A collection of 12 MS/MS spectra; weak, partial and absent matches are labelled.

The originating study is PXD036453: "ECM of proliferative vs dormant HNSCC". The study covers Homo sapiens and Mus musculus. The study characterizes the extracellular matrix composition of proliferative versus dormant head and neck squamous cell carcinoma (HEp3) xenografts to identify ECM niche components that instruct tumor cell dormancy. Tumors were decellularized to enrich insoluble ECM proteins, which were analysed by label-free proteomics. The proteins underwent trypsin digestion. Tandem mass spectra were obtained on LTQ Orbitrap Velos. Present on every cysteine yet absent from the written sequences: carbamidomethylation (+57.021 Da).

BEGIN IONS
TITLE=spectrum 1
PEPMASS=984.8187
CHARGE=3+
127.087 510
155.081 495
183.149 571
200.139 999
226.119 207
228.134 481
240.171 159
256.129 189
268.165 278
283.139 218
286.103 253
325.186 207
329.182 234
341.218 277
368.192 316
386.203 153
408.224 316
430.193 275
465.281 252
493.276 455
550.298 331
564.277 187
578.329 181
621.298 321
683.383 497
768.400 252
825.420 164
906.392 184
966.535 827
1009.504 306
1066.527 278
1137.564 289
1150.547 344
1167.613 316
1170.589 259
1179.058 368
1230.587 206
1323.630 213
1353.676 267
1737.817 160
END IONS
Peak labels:
mz,ion
966.535,y10
127.087,a2
683.383,y7
155.081,b2
493.276,b6
550.298,b7
1167.613,y13
268.165,internal GPI
430.193,internal DKGE
1353.676,y15
286.103,internal P(ox)GD
465.281,a6
283.139,b4
325.186,internal GPIG
226.119,b3
1230.587,y27 2+
Putative IDs:
- GPAGPIGP(ox)P(ox)GPAGQP(ox)GDKGEGGSP(ox)GLP(ox)GIAGPR, probability 15%
- GPAGPIGPP(ox)GP(ox)AGQP(ox)GDKGEGGSP(ox)GLP(ox)GIAGPR, probability 15%
- none of these, probability 70%

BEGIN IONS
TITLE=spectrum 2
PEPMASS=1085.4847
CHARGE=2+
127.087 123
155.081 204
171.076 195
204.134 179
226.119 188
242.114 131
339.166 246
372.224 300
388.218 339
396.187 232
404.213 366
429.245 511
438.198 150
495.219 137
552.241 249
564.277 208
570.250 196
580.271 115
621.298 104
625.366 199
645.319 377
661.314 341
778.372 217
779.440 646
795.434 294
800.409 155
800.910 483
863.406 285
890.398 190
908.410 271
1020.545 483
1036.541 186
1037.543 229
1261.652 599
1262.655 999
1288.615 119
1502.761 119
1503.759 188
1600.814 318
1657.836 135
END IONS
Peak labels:
mz,ion
645.319,y7
388.218,y4
863.406,y19 2+
778.372,y17 2+
1288.615,y14
Putative IDs:
- GSDGQP(ox)GPP(ox)GPP(ox)GTAGFP(ox)GSP(ox)GAK, probability 35%
- none of these, probability 65%

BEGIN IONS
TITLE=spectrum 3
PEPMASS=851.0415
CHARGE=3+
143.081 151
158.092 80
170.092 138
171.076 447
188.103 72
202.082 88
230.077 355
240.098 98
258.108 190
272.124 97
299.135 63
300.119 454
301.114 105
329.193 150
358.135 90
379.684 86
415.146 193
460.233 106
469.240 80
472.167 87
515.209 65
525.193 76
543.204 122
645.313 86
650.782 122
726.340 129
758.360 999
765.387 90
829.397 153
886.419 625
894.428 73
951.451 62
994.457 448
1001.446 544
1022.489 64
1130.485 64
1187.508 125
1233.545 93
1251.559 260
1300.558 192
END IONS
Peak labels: no assignments
Putative IDs: unassigned

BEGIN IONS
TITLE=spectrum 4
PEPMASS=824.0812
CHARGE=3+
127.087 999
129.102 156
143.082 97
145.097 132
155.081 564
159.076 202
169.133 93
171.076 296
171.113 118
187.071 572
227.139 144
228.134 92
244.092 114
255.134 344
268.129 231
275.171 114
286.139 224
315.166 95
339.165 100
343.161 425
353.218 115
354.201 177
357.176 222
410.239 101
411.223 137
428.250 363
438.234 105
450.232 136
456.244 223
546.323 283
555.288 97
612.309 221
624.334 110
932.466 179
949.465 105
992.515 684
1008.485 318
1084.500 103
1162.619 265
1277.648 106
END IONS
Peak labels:
mz,ion
127.087,a2
992.515,y10
155.081,b2
1162.619,y12
268.129,b3
286.139,internal DGL
612.309,y6
438.234,internal P(ox)GPIG
949.465,b22-H2O 2+
555.288,y5
Putative IDs:
- GPP(ox)GSAGSPGKDGLNGLP(ox)GPIGP(ox)P(ox)GPR, probability 10%
- GPP(ox)GSAGSPGKDGLNGLP(ox)GPIGPP(ox)GP(ox)R, probability 10%
- GPPGSAGSP(ox)GKDGLNGLP(ox)GPIGP(ox)P(ox)GPR, probability 5%
- GPPGSAGSP(ox)GKDGLNGLP(ox)GPIGPP(ox)GP(ox)R, probability 5%
- none of these, probability 70%

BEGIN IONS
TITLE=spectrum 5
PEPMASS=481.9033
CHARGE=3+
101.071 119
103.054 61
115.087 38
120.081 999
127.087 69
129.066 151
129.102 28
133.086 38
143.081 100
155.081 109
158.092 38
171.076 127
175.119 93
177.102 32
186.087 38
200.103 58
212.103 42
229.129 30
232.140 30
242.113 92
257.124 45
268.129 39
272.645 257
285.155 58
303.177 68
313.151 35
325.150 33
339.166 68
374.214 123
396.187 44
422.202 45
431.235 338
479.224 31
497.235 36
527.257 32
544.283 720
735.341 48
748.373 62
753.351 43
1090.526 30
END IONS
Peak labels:
mz,ion
120.081,immonium F
544.283,y6
431.235,y5
272.645,y6 2+
129.066,b2
171.076,internal P(ox)G
374.214,y4
101.071,a2
155.081,internal GP
143.081,internal AA
175.119,y1
242.113,internal P(ox)GA
127.087,internal GP-CO
339.166,internal AGPP(ox)
303.177,y3
748.373,y8
200.103,b3
735.341,b10-H2O
257.124,b4
753.351,b10
268.129,internal GPP(ox)
115.087,internal AA-CO
158.092,y1-NH3
497.235,internal PP(ox)GATG
313.151,internal P(ox)GAA
325.150,internal GPP(ox)G
527.257,y6-NH3
232.140,y2
1090.526,y12
229.129,a4
Putative IDs:
- GAAGPP(ox)GATGFP(ox)GAAGR, probability 65%
- none of these, probability 35%

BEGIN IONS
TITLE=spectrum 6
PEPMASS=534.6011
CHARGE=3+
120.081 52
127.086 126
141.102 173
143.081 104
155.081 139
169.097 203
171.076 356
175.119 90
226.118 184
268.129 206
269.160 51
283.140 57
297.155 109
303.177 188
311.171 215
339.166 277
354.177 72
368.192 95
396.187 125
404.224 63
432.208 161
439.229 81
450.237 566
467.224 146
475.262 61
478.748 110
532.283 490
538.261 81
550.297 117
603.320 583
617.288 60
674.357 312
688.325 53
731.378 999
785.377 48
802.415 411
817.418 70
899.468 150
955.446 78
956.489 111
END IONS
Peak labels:
mz,ion
532.283,b7-H2O
339.166,internal P(ox)GPA
268.129,internal GPP(ox)
226.118,b3
432.208,y4
467.224,internal PAGQP(ox)
155.081,b2
127.086,a2
396.187,internal P(ox)GPAG
550.297,b7
955.446,y10
354.177,internal PAGQ
817.418,b10
475.262,b6-H2O
617.288,y6
283.140,b4
688.325,y7
785.377,y8
Putative IDs:
- GPAGPIGPP(ox)GPAGQP(ox)GDK, probability 70%
- none of these, probability 30%

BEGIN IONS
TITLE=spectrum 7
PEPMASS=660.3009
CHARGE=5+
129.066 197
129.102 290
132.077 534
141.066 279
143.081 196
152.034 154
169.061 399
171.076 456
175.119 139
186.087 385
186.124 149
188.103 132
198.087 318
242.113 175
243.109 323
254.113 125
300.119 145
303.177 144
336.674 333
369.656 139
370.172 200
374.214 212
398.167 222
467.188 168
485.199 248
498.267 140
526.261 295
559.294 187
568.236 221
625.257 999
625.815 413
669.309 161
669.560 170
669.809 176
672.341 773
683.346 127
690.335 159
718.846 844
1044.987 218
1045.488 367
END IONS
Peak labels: no assignments
Putative IDs: no confident match

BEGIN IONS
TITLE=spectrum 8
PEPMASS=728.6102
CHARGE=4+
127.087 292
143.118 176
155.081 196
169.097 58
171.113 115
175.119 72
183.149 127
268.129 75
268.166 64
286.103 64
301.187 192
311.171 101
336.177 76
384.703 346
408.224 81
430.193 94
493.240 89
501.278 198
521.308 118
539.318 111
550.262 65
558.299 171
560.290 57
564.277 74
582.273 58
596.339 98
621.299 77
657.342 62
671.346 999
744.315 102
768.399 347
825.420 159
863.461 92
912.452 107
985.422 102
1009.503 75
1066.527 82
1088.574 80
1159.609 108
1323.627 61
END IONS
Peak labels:
mz,ion
671.346,y7
768.399,y8
384.703,y8 2+
127.087,internal GP-CO
501.278,y5
155.081,internal GP
143.118,a2
558.299,y6
825.420,y9
521.308,b6-H2O
171.113,b2
539.318,b6
912.452,y10
311.171,b4-H2O
596.339,b7
430.193,internal DKGE
863.461,b10
1066.527,y12
408.224,b5-H2O
336.177,y7 2+
268.129,internal GPP(ox)
1009.503,y11
175.119,y1
286.103,internal P(ox)GD
268.166,internal GPI
1323.627,y15
Putative IDs:
- GLTGPIGPP(ox)GP(ox)AGAP(ox)GDKGEAGPSGPP(ox)GPTGAR, probability 30%
- GLTGPIGP(ox)P(ox)GPAGAP(ox)GDKGEAGPSGPP(ox)GPTGAR, probability 5%
- none of these, probability 65%

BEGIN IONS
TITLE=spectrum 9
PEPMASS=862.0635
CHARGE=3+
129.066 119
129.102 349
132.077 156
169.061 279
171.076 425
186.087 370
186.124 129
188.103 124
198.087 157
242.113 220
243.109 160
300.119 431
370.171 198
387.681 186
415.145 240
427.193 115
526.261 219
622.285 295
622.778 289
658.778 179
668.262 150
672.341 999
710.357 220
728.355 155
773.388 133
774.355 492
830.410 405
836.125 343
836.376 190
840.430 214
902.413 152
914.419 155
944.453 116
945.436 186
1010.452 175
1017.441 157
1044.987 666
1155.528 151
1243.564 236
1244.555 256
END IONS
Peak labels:
mz,ion
129.102,y1-H2O
622.778,y10 2+
169.061,b2-H2O
1244.555,y10
Putative IDs:
- DAGEGGLSLAVEGPSKAEITCKDNK with a calcium ion in place of two protons (+37.947 Da) (unlocalised), probability 40%
- HGTDDGVVWMNWKGSWYSM(ox)RR, probability 15%
- none of these, probability 45%

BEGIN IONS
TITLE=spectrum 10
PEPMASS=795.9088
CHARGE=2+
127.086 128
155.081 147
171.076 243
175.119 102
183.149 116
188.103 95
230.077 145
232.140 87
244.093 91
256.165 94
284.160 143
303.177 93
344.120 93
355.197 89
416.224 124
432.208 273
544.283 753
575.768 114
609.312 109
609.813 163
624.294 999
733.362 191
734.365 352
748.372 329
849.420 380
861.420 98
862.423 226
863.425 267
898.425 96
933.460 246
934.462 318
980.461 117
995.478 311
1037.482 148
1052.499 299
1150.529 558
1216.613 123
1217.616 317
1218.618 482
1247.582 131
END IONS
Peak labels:
mz,ion
995.478,y11
1052.499,y12
432.208,y4
898.425,y10
Putative IDs:
- GLTGPIGPP(ox)GPAGAP(ox)GDK, probability 30%
- none of these, probability 70%

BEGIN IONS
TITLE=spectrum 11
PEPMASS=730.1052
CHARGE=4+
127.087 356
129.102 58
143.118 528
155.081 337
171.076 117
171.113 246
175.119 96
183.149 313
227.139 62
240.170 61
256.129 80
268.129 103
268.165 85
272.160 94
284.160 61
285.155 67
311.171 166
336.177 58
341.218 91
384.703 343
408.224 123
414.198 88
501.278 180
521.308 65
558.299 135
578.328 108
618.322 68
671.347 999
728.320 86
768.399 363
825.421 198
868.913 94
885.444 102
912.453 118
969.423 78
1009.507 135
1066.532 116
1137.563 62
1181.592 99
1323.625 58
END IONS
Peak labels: no assignments
Putative IDs: no reliable match

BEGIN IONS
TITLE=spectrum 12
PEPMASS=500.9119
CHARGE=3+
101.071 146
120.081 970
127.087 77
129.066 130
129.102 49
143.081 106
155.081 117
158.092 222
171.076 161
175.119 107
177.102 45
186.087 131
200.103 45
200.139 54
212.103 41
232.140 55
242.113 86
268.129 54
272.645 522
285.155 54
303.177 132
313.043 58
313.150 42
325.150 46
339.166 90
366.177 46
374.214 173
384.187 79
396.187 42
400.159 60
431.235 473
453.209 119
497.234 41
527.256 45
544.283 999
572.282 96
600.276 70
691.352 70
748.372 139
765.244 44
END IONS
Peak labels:
mz,ion
544.283,y6
120.081,immonium F
272.645,y6 2+
431.235,y5
158.092,y1-NH3
374.214,y4
171.076,internal P(ox)G
101.071,a2
748.372,y8
303.177,y3
186.087,internal QG
129.066,b2
155.081,internal GP
175.119,y1
143.081,internal AA
339.166,internal PP(ox)GA
242.113,internal P(ox)GA
127.087,internal GP-CO
691.352,y7
232.140,y2
268.129,internal GPP(ox)
325.150,internal GPP(ox)G
366.177,y8-NH3 2+
200.103,internal AQ
527.256,y6-NH3
396.187,internal QGPP(ox)
313.150,internal P(ox)GAA
497.234,internal PP(ox)GATG
Putative IDs:
- GAQGPP(ox)GATGFP(ox)GAAGR, probability 65%
- none of these, probability 35%